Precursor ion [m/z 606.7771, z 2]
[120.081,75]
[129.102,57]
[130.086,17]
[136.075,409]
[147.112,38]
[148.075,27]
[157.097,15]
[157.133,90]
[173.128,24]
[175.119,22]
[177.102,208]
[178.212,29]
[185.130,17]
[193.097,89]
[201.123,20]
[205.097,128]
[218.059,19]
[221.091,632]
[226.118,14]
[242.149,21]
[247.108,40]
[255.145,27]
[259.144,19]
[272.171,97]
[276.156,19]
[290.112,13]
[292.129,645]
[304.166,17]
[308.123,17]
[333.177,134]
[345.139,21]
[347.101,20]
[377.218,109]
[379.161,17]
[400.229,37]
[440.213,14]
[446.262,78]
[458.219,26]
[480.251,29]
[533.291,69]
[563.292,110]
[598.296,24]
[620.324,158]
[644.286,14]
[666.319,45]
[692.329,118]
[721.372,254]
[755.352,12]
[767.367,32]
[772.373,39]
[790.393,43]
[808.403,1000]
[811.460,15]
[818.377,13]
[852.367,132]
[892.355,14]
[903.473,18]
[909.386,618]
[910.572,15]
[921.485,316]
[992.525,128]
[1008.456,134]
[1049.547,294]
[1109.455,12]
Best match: GFVGC[Carbamidomethyl]EYQPR [0.99]
PTMs: carbamidomethylation on C5 | Calculated mass: 1211.5393 Da | Share of listed intensity explained: 31% | Precursor neutral mass: 1211.540 Da | Order not fixed by the main ion series: G1-F2
Labelled peaks: 175.12 y1; 272.17 y2; 400.23 y3; 563.29 y4; 692.33 y5; 852.37 y6; 909.39 y7; 1008.46 y8; 205.10 b2; 304.17 b3; 255.15 y2-NH3; 892.36 y7-NH3; 177.10 a2; 347.10 internal GC[Carbamidomethyl]E; 120.08 imm. F; 136.08 imm. Y

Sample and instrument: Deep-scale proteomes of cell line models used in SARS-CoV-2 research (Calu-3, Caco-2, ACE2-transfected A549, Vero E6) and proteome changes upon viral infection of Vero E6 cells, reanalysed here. Proteins were digested with trypsin. Instrument | Orbitrap Fusion Lumos.